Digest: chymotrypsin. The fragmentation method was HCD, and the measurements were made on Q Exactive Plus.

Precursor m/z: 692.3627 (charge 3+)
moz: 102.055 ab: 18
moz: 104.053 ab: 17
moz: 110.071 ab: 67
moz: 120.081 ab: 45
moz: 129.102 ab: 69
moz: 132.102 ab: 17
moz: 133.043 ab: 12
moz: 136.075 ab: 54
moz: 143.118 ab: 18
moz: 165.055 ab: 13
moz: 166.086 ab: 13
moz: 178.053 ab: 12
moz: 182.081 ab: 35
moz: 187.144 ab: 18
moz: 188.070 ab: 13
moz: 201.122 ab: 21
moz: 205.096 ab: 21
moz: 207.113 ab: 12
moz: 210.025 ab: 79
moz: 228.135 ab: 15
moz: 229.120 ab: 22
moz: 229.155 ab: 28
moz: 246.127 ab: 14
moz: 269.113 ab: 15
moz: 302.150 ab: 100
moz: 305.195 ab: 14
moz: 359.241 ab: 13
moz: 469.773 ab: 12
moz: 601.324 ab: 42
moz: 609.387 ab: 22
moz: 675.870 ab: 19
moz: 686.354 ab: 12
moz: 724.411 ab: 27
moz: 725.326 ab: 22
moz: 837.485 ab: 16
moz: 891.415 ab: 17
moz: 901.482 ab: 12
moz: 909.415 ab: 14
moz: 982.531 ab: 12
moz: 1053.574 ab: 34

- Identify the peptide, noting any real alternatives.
  C(cam)LHGGLSPSIDTLDHIRAL
Chance of being right: 0.99
Not ruled out: none in contention

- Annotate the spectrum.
  132.102 is y1; 359.241 is y3; 609.387 is y5; 305.195 is y5^2+; 724.411 is y6; 837.485 is y7; 469.773 is y8^2+; 1053.574 is y9; 675.870 is y12^2+; 901.482 is y17^2+; 601.324 is y17^3+; 725.326 is b7; 909.415 is b9; 891.415 is b9-H2O; 133.043 is a1; 246.127 is a2; 686.354 is precursor-H2O^3+; 228.135 is internal GGL; 110.071 is Imm-H